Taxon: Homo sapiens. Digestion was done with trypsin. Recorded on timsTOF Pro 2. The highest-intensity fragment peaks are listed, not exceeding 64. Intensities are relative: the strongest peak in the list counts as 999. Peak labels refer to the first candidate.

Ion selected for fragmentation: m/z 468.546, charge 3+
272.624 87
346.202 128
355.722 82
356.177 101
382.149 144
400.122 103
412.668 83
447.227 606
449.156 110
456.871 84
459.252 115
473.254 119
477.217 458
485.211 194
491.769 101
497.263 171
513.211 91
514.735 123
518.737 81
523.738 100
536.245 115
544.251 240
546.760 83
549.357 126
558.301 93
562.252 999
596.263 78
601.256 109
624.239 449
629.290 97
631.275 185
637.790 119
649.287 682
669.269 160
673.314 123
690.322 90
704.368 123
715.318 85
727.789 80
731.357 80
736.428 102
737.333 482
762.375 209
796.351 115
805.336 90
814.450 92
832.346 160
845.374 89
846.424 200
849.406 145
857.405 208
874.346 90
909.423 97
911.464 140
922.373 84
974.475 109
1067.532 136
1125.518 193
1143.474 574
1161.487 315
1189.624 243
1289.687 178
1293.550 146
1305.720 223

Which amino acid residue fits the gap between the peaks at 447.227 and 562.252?
The distance between the peaks is 115.025, which fits the residue mass of aspartate (D), 115.027.

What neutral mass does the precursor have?
Applying (m/z − 1.00728) × 3 yields 1402.616 Da.

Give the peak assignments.
* 562.252 = y5
* 649.287 = y6
* 447.227 = y4
* 1143.474 = y10-H2O
* 737.333 = b6-H2O
* 477.217 = b4-H2O
* 624.239 = b5-H2O
* 1161.487 = y10
* 544.251 = y5-H2O
* 762.375 = y7
* 631.275 = y6-H2O
* 514.735 = y9-H2O++
* 637.790 = y11++
* 523.738 = y9++
* 909.423 = y8
* 629.290 = y11-NH3++
* 513.211 = internal LN[Deamidated]HM[Oxidation]
* 272.624 = y5-H2O++

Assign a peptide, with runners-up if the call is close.
#1 ELN[Deamidated]HM[Oxidation]LSDTGNR	0.95

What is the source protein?
Protein S100-A16 (S100A16, Q96FQ6), residues 45 to 56.

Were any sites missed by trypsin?
Zero.